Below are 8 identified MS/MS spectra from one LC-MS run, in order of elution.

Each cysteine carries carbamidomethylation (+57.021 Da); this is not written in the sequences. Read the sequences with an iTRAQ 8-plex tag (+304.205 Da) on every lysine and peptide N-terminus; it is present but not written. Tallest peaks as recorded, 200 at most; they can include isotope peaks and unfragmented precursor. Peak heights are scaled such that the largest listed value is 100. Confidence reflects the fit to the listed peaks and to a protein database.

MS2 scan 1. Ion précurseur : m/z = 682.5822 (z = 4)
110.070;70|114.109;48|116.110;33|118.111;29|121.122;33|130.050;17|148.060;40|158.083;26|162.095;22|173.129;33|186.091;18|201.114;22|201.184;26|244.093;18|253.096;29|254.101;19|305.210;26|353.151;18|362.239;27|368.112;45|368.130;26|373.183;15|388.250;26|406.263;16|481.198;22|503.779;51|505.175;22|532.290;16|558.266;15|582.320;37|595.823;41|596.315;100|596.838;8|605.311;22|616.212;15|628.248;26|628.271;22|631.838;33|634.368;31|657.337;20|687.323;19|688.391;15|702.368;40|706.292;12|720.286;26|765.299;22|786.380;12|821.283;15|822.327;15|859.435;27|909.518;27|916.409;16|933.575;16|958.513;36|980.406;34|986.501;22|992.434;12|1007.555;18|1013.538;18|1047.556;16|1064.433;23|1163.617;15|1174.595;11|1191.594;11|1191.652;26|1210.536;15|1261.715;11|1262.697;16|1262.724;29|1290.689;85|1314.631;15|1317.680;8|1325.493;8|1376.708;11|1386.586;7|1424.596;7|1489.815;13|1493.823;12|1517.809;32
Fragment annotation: 148.06 [y1+], 628.25 [y5+], 765.30 [y6+], 980.41 [y8+], 406.26 [b1+], 634.37 [b3+], 503.78 [b6++], 532.29 [b7++], 596.32 [b8++], 1290.69 [b9+], 1517.81 [b11+], 130.05 [y1-H2O+], 1064.43 [y9-NH3+], 1174.60 [b8-NH3+], 1262.70 [a9+], 1489.82 [a11+], 373.18 [int. TRD], 505.18 [int. HHDD], 110.07 [H immonium], 305.21 [whole tag], 114.11 [tag reporter], 116.11 [tag reporter], 118.11 [tag reporter], 121.12 [tag reporter]
Leading candidate: TVETRDGQVINETSQHHDDLE
Probability correct: 0.99
Mods: only the fixed ones; Share of listed intensity explained: 42%

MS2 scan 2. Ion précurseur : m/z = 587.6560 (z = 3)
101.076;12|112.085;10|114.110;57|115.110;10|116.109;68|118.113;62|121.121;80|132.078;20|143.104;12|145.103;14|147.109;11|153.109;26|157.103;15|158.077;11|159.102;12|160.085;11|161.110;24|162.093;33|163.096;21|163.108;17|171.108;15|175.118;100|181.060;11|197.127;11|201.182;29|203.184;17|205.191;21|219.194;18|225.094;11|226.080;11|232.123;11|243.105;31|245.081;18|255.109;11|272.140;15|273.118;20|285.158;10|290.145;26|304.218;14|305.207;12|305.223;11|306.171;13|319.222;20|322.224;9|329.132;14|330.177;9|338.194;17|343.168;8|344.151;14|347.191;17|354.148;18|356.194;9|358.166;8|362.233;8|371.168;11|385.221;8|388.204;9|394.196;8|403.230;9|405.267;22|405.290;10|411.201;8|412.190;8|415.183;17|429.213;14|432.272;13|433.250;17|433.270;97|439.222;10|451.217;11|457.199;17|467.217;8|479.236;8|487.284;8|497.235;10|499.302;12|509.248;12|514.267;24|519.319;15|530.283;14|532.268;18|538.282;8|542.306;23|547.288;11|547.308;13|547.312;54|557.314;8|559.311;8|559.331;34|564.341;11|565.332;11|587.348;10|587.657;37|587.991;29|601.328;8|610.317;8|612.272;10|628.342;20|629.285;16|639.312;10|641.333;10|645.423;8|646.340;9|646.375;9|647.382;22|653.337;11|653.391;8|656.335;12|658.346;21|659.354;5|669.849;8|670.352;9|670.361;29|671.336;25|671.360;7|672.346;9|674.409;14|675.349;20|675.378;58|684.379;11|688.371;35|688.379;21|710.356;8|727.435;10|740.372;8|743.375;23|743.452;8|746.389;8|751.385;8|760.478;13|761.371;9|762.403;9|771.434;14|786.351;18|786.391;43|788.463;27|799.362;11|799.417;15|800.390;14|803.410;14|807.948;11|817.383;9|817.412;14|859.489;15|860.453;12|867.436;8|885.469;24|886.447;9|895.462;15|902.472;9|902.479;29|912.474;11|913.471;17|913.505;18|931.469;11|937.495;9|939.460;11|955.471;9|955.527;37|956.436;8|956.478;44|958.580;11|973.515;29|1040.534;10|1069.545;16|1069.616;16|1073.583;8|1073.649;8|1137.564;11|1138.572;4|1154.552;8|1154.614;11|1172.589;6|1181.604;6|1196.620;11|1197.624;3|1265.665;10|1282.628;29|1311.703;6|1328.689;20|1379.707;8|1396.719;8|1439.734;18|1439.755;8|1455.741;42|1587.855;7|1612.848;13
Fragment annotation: 175.12 [y1+], 290.15 [y2+], 559.33 [y4+], 688.37 [y5+], 803.41 [y6+], 902.48 [y7+], 973.52 [y8+], 1328.69 [y11+], 433.27 [b1+], 547.31 [b2+], 675.38 [b3+], 788.46 [b4+], 859.49 [b5+], 1073.58 [b7+], 272.14 [y2-H2O+], 273.12 [y2-NH3+], 429.21 [y3-NH3+], 542.31 [y4-NH3+], 670.36 [y5-H2O+], 671.34 [y5-NH3+], 956.48 [y8-NH3+], 1069.55 [y9-NH3+], 1196.62 [y10-H2O+], 656.34 [y11-NH3++], 530.28 [b2-NH3+], 658.35 [b3-NH3+], 771.43 [b4-NH3+], 519.32 [a2+], 647.38 [a3+], 587.66 [p+++], 356.19 [int. NQI], 385.22 [int. IRD], 415.18 [int. AVDE], 112.09 [R-NH3 immonium], 114.11 [tag reporter], 115.11 [tag reporter], 116.11 [tag reporter], 118.11 [tag reporter], 121.12 [tag reporter], 587.99 [p+++ M+1], 659.35 [b3-NH3+ M+1], 671.36 [y5-H2O+ M+1], 1197.62 [y10-H2O+ M+1]
Leading candidate: QNQIAVDEIRDR
Probability correct: 0.99
Mods: only the fixed ones; Share of listed intensity explained: 40%

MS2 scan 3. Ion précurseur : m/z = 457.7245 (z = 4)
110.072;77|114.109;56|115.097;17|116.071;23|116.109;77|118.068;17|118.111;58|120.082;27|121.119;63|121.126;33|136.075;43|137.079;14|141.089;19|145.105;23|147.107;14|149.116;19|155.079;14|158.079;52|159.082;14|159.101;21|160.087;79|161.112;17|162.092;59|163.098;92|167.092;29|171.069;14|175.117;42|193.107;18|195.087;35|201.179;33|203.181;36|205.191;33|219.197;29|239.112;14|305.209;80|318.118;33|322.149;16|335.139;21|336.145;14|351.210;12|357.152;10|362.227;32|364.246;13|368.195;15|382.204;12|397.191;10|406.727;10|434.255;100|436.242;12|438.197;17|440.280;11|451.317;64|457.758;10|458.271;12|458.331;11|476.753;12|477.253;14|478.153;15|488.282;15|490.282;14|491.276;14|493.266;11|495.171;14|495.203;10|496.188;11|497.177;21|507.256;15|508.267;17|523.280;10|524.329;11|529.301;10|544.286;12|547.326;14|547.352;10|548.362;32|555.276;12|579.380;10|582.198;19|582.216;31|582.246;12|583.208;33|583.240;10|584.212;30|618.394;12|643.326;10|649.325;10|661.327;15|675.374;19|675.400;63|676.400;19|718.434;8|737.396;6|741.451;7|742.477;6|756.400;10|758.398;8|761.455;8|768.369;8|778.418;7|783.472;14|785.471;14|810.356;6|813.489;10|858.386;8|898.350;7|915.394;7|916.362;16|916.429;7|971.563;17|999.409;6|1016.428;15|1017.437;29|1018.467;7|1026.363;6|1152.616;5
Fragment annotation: 175.12 [y1+], 495.17 [y3+], 582.22 [y4+], 915.39 [y7+], 1016.43 [y8+], 434.26 [b1+], 675.40 [b4+], 406.73 [b5++], 318.12 [y2-NH3+], 478.15 [y3-NH3+], 898.35 [y7-NH3+], 999.41 [y8-NH3+], 476.75 [b7-H2O++], 110.07 [H immonium], 136.08 [Y immonium], 114.11 [tag reporter], 116.11 [tag reporter], 118.11 [tag reporter], 121.12 [tag reporter], 477.25 [b7-H2O++ M+1], 676.40 [b4+ M+1]
Leading candidate: ELAGHTGYLSCCR
Probability correct: 0.99
Mods: only the fixed ones; Share of listed intensity explained: 30%

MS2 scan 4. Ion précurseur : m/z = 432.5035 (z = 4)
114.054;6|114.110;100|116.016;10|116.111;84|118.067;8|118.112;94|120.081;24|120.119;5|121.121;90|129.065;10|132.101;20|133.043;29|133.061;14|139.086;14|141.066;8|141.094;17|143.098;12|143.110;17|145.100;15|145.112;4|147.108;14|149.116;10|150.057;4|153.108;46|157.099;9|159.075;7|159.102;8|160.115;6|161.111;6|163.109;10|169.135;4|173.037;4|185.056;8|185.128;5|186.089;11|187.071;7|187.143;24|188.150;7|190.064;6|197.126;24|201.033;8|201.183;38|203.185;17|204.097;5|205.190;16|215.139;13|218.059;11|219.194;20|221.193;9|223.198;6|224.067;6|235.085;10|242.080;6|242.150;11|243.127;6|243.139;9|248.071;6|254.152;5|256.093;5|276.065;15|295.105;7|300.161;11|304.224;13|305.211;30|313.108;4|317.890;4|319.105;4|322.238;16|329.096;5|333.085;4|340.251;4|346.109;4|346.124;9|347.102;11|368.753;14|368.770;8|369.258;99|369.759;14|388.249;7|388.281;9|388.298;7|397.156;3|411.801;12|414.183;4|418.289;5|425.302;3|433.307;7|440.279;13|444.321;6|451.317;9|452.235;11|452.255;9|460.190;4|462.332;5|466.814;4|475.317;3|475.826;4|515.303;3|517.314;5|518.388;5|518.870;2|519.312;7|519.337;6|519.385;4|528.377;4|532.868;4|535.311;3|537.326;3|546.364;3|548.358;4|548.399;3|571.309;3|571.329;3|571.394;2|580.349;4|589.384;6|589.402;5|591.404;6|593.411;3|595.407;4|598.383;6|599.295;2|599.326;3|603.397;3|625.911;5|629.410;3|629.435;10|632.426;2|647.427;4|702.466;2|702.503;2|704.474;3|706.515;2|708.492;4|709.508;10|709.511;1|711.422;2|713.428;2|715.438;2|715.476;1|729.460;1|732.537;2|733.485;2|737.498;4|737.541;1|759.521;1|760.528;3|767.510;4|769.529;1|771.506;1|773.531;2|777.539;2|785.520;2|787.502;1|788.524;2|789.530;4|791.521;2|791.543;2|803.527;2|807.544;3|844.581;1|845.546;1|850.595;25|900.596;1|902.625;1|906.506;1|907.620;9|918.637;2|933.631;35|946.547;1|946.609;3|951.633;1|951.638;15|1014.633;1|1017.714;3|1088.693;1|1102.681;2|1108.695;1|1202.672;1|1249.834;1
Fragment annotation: 132.10 [y1+], 737.50 [b1+], 369.26 [b1++], 850.60 [b2+], 951.64 [b3+], 532.87 [b4++], 625.91 [b6++], 242.15 [y2-H2O+], 243.14 [y2-NH3+], 300.16 [y3-NH3+], 460.19 [y4-NH3+], 933.63 [b3-H2O+], 709.51 [a1+], 333.09 [int. DCG], 347.10 [int. ADC], 133.04 [C(cam) immonium], 305.21 [whole tag], 114.11 [tag reporter], 116.11 [tag reporter], 118.11 [tag reporter], 120.12 [tag reporter], 121.12 [tag reporter], 369.76 [b1++ M+1]
Leading candidate: KITIADCGQI
Probability correct: 0.98
Mods: only the fixed ones; Share of listed intensity explained: 42%

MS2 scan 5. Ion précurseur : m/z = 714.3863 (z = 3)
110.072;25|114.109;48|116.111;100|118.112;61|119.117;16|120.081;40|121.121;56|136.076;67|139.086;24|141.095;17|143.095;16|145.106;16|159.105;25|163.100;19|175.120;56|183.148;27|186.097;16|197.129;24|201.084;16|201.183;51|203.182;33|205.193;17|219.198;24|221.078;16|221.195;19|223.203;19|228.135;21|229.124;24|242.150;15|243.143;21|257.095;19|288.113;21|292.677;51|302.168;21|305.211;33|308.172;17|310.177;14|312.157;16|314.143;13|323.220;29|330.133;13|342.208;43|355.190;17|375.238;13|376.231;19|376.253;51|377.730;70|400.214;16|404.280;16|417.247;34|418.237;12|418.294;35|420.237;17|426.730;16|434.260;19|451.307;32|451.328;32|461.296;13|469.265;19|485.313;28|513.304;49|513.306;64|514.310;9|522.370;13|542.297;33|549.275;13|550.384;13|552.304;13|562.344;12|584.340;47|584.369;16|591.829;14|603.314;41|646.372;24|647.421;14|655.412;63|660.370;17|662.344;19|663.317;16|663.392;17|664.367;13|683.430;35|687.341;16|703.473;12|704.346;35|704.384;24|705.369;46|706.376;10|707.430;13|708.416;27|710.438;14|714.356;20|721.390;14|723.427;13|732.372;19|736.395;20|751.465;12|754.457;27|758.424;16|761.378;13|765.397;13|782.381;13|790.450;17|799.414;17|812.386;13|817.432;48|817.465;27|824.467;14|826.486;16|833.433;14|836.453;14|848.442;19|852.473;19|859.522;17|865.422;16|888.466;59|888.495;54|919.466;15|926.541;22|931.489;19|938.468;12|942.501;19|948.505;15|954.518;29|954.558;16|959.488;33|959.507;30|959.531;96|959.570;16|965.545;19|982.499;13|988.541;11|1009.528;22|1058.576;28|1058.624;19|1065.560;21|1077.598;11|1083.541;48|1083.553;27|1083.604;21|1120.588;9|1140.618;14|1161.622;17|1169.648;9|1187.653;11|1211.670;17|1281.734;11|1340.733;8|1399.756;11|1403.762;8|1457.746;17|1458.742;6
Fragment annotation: 175.12 [y1+], 417.25 [y3+], 603.31 [y5+], 704.35 [y6+], 817.43 [y7+], 888.47 [y8+], 959.51 [y9+], 1058.58 [y10+], 376.25 [b1+], 513.31 [b2+], 584.34 [b3+], 292.68 [b3++], 342.21 [b4++], 754.46 [b5+], 377.73 [b5++], 954.52 [b7+], 1083.55 [b8+], 542.30 [b8++], 591.83 [b9++], 400.21 [y3-NH3+], 687.34 [y6-NH3+], 799.41 [y7-H2O+], 942.50 [y9-NH3+], 1065.56 [b8-H2O+], 485.31 [a2+], 242.15 [int. AVA], 308.17 [int. HAV], 110.07 [H immonium], 305.21 [whole tag], 114.11 [tag reporter], 116.11 [tag reporter], 118.11 [tag reporter], 119.12 [tag reporter], 121.12 [tag reporter], 514.31 [b2+ M+1]
Leading candidate: AHAVAAEEVAALTGELER
Probability correct: 0.99
Mods: only the fixed ones; Share of listed intensity explained: 35%

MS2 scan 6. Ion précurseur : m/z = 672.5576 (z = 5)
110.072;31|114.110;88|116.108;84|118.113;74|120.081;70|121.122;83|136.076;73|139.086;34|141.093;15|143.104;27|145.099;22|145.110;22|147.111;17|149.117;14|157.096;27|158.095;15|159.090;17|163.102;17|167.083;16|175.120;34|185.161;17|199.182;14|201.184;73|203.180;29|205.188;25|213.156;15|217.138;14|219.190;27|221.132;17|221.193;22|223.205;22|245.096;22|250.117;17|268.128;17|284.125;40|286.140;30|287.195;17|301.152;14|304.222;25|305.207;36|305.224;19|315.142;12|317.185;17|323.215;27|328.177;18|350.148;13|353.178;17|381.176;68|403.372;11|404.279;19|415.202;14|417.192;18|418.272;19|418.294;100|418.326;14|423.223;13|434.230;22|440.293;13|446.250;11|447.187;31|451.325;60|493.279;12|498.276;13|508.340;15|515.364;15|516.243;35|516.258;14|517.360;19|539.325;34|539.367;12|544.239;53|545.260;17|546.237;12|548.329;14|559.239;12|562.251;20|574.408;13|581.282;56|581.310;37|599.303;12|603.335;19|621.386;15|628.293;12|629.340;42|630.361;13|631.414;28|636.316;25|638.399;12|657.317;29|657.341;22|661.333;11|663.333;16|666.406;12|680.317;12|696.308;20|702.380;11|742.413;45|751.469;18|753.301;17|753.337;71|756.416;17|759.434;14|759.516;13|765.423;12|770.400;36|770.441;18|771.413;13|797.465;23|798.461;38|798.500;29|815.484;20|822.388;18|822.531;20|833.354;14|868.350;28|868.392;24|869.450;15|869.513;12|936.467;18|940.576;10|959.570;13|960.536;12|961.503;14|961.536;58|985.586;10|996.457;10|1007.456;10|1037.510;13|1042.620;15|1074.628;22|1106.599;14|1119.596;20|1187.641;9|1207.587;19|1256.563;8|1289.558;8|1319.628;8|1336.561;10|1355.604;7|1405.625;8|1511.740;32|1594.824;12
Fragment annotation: 175.12 [y1+], 581.28 [y4+], 696.31 [y5+], 753.34 [y6+], 868.35 [y7+], 434.23 [y8+++], 1511.74 [y10+], 418.29 [b1+], 798.46 [b5+], 961.54 [b6+], 1074.63 [b7+], 158.10 [y1-NH3+], 417.19 [y3-NH3+], 936.47 [y13-NH3++], 268.13 [int. PST-H2O], 284.13 [int. PGE], 286.14 [int. PST], 381.18 [int. PPGE], 447.19 [int. PGEY], 544.24 [int. PPGEY], 562.25 [int. PSTFE], 657.32 [int. PPGEYI], 136.08 [Y immonium], 114.11 [tag reporter], 116.11 [tag reporter], 118.11 [tag reporter], 121.12 [tag reporter]
Leading candidate: LPPGEYILVPSTFEPNKDGDFCVR
Probability correct: 0.90
Mods: only the fixed ones; Share of listed intensity explained: 36%

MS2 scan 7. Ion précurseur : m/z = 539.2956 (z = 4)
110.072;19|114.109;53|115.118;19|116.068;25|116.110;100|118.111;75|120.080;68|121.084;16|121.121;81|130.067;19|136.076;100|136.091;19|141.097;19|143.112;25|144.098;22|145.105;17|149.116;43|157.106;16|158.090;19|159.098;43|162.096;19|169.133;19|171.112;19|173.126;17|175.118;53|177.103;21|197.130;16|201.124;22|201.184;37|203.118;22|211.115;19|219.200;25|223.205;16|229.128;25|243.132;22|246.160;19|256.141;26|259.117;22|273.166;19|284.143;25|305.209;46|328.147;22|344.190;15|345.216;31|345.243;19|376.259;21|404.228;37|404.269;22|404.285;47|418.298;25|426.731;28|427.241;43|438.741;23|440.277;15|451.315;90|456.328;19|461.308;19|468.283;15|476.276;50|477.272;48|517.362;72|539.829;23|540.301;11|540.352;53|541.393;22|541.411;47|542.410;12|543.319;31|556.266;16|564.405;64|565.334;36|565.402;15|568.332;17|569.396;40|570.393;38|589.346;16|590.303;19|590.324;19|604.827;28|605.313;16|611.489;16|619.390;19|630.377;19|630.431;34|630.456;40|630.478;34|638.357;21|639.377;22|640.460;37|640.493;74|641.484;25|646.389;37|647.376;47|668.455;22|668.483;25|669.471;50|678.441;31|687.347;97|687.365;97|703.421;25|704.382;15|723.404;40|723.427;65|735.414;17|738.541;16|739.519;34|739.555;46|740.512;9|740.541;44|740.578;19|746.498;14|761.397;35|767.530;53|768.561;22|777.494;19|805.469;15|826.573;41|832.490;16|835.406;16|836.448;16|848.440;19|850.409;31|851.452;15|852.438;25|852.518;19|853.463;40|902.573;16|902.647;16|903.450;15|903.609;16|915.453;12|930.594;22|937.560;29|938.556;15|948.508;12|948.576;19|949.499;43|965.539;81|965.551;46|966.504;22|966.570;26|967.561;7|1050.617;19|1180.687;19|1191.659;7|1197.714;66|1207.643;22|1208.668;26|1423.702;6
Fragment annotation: 175.12 [y1+], 246.16 [y2+], 589.35 [y5+], 761.40 [y7+], 848.44 [y8+], 461.31 [b1+], 723.40 [b3+], 852.44 [b4+], 426.73 [b4++], 965.54 [b5+], 1207.64 [b7+], 158.09 [y1-NH3+], 229.13 [y2-NH3+], 948.51 [b5-NH3+], 114.11 [tag reporter], 115.12 [tag reporter], 116.11 [tag reporter], 118.11 [tag reporter], 121.12 [tag reporter]
Leading candidate: RFDEILEVSDGIMVAR
Probability correct: 0.90
Mods: only the fixed ones; Share of listed intensity explained: 16%

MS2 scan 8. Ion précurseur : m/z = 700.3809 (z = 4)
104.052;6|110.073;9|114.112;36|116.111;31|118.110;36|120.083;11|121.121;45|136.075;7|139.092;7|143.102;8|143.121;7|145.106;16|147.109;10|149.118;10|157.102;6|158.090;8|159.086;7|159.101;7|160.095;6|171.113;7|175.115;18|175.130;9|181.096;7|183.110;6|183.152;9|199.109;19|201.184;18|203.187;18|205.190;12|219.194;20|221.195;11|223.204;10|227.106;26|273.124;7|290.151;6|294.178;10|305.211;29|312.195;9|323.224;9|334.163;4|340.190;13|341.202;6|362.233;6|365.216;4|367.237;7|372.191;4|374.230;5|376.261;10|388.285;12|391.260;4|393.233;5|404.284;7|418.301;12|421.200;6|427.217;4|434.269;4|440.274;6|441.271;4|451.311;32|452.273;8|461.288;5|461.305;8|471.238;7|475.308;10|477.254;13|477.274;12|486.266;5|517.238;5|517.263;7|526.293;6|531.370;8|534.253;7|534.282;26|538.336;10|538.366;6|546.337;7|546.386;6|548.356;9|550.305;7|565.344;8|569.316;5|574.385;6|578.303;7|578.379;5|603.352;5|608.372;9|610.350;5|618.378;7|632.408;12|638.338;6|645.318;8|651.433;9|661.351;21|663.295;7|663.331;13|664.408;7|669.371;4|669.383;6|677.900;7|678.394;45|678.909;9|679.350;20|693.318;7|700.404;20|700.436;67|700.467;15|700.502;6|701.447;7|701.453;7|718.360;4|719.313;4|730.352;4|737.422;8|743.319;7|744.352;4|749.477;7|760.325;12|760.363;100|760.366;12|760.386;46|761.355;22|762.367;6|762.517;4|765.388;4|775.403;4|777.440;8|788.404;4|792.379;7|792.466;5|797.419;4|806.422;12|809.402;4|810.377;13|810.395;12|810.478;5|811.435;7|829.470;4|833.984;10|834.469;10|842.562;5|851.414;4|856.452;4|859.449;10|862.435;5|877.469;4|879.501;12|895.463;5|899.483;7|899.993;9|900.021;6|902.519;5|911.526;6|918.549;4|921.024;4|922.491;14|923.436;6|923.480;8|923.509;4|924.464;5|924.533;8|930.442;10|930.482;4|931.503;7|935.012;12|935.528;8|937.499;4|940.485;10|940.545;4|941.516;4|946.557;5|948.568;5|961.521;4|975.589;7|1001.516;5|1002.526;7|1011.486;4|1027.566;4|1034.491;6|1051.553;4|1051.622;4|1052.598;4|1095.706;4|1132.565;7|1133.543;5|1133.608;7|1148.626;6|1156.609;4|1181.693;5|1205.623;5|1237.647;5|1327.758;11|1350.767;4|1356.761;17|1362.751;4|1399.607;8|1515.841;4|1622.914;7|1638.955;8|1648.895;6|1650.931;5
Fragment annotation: 175.12 [y1+], 760.37 [y6+], 859.45 [y7+], 930.48 [y8+], 1001.52 [y9+], 1132.57 [y10+], 362.23 [b1+], 477.25 [b2+], 578.30 [b3+], 679.35 [b4+], 810.40 [b5+], 923.48 [b6+], 678.39 [b7++], 777.44 [b9++], 833.98 [b10++], 935.01 [b12++], 158.09 [y1-NH3+], 273.12 [y2-NH3+], 517.24 [y4-NH3+], 1051.55 [y16-H2O++], 661.35 [b4-H2O+], 792.38 [b5-H2O+], 669.38 [b7-H2O++], 961.52 [b13-H2O++], 550.31 [a3+], 104.05 [M immonium], 305.21 [whole tag], 114.11 [tag reporter], 116.11 [tag reporter], 118.11 [tag reporter], 121.12 [tag reporter]
Leading candidate: GDTTMLKPTLMAAVPEIMDR
Probability correct: 0.99
Mods: only the fixed ones; Share of listed intensity explained: 23%

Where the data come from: Species of origin: Felis catus. Sample conditions: time: 7 days post-infection. The protease used was trypsin. The experiment used TripleTOF 5600 as its mass spectrometer.